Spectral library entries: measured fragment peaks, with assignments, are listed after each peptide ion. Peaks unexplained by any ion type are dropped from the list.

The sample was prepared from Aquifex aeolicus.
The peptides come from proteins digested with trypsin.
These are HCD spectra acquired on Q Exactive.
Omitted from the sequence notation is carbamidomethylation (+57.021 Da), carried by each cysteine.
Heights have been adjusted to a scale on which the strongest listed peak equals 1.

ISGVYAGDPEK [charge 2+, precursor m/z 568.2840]
[173.129, 0.337] a(2)+, [201.123, 0.435] b(2)+, [240.135, 0.433] b(3)-H2O+, [373.208, 0.761] y(3)+, [545.261, 0.150] y(5)+, [616.293, 0.391] y(6)+, [779.355, 1.000] y(7)+, [935.449, 0.498] y(9)+, [1022.478, 0.628] y(10)+
Probability: 0.99